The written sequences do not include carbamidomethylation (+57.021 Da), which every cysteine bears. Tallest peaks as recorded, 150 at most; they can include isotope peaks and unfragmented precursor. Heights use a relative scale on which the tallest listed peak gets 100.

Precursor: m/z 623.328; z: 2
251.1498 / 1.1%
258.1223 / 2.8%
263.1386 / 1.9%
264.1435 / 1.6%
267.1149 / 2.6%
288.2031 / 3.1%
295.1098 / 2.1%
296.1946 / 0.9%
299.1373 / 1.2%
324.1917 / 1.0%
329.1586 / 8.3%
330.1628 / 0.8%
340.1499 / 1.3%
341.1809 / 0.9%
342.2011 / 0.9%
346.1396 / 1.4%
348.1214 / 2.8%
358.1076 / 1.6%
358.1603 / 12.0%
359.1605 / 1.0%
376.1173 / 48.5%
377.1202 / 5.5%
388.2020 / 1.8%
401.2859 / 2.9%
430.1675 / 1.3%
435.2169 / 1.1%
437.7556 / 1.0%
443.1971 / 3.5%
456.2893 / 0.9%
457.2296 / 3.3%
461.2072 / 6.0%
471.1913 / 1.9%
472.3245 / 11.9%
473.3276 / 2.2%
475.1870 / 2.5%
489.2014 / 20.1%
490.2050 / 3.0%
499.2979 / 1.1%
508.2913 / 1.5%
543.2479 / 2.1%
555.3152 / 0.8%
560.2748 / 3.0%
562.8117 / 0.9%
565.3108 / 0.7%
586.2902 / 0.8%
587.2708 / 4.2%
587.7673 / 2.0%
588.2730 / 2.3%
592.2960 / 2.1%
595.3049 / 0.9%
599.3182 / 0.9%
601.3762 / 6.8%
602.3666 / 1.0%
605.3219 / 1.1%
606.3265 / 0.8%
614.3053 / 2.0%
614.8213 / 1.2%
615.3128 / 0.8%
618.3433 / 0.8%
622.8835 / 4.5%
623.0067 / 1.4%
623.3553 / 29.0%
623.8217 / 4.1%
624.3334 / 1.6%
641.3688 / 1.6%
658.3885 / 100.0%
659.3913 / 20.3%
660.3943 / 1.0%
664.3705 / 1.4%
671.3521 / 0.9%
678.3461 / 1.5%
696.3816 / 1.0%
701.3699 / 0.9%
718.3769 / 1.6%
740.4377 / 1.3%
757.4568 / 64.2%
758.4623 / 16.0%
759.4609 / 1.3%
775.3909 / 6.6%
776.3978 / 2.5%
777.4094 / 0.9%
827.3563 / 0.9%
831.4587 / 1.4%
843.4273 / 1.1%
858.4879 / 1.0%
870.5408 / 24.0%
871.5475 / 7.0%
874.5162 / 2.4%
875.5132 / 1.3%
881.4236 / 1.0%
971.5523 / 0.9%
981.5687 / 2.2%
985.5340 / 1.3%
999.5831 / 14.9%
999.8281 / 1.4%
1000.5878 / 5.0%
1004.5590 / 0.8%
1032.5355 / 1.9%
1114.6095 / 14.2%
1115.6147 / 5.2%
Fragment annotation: 288.2031 y2 +LR, 401.2859 y3 +L, 472.3245 y4 +A, 658.3885 y6 +GE, 757.4568 y7 +V, 870.5408 y8 +L, 999.5831 y9 +E, 1114.6095 y10 +D, 376.1173 b3 +MDE, 489.2014 b4 +L, 981.5687 y9-H2O, 358.1076 b3-H2O, 471.1913 b4-H2O, 827.3563 b8-H2O, 348.1214 a3, 461.2072 a4, 614.8213 precursor-NH3++, 324.1917 ELV-H2O internal, 340.1499 DEL-H2O internal, 342.2011 ELV internal, 358.1603 DEL internal, 457.2296 DELV internal, 359.1605 DEL internal 13C, 377.1202 b3 13C, 473.3276 y4 13C, 490.2050 b4 13C, 659.3913 y6 13C, 660.3943 y6 13C2, 758.4623 y7 13C, 759.4609 y7 13C2, 871.5475 y8 13C, 1000.5878 y9 13C, 1115.6147 y10 13C
Possible identities:
* MDELVGEALLR - very strong, 99%
PTMs: none
Elemental formula: C53H92N14O18S
Calculated monoisotopic mass: 1244.6435 Da
Explained intensity: 73%
Protein match: carbonic anhydrase (cynT, Q1D328)
Species: Myxococcus xanthus
Precursor neutral mass: 1244.641 Da
Order taken from the database: G6-E7, L10-R11

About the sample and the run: Origin (species): Myxococcus xanthus DK 1622. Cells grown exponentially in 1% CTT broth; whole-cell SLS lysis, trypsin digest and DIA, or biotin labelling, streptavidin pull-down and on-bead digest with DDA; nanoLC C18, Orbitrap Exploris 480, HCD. Experimental condition: strain: DK1622 background; material: cells. Cleavage enzyme: trypsin. Note that the data were acquired on Orbitrap Exploris 480 with HCD fragmentation.